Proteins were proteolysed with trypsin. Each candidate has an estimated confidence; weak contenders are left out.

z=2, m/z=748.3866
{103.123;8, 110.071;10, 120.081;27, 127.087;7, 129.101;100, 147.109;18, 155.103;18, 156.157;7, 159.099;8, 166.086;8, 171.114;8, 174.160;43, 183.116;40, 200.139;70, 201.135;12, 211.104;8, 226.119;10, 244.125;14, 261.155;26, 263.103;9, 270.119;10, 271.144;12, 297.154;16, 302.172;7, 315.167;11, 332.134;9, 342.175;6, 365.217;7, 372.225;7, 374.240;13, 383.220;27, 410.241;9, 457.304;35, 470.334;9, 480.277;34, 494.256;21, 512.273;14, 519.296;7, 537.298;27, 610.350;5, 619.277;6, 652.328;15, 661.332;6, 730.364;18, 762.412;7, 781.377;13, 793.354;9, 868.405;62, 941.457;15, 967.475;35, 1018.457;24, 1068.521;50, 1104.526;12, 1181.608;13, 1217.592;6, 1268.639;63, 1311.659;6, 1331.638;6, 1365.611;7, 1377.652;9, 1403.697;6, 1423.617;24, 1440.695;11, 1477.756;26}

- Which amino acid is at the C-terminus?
  The residue is lysine (K).

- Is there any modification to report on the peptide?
  No, there is none to report.

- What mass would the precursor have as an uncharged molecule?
  1494.759 Da, calculated as (m/z − 1.00728) × 2.

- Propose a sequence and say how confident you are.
  QVSLTVSEDYLNK
Estimated confidence: 99%

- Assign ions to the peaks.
  129.101 (y(1)-H2O); 200.139 (a(2)); 261.155 (y(2)); 297.154 (b(3)-H2O); 302.172 (int(SLT)); 315.167 (b(3)); 374.240 (y(3)); 410.241 (b(4)-H2O); 512.273 (b(5)-NH3); 519.296 (y(4)-H2O); 537.298 (y(4)); 652.328 (y(5)); 781.377 (y(6)); 868.405 (y(7)); 941.457 (b(9)-H2O); 967.475 (y(8)); 1068.521 (y(9)); 1104.526 (b(10)-H2O); 1181.608 (y(10)); 1268.639 (y(11)); 1331.638 (b(12)-H2O)

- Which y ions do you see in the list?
  y2, y3, y4, y5, y6, y7, y8, y9, y10 and y11.

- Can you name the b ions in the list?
  b3.

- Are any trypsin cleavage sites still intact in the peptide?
  No, none.

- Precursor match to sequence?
  From the calculated m/z, 748.3856, an error of +1.4 ppm follows.